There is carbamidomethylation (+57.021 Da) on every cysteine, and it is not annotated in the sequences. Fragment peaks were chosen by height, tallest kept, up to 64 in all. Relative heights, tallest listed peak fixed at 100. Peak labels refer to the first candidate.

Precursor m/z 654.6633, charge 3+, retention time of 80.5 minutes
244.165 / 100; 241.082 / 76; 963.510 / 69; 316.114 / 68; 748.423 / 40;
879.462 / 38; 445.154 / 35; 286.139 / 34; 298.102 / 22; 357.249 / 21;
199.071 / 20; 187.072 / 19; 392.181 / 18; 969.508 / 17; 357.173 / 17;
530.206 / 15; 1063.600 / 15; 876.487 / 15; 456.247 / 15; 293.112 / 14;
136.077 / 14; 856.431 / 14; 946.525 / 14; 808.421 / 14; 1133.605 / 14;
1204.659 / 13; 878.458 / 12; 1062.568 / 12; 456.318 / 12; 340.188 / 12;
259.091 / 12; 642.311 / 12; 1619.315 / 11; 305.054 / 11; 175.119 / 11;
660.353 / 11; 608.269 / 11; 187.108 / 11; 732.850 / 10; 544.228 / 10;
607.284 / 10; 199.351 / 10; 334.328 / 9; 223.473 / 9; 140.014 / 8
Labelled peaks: y(2) 244.17; y(3) 357.25; y(4) 456.32; y(6) 748.42; y(7) 876.49; y(8) 963.51; y(9) 1062.57; y(10) 1133.61; y(11) 1204.66; b(2) 259.09; b(3) 316.11; b(4) 445.15; b(5) 544.23; b(2)-H2O 241.08; b(3)-H2O 298.10; internal-EG 187.07; internal-VS 187.11; internal-GEV 286.14; internal-YE 293.11; internal-DVAA 357.17; internal-YEV 392.18; imm Y 136.08
Proposed sequence: (ac)-SEGEVDVAAVSQYEVLPK (confidence 99%)
Taxon: Sordaria macrospora; Precursor neutral mass: 1960.968 Da

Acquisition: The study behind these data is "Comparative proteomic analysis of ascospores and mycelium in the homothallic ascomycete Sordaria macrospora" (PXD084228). The specimen is from Sordaria macrospora. Sample conditions: genotype: wild type; medium: SWG medium. Digestion protease: trypsin. Note that the data were acquired on Q Exactive HF with HCD fragmentation.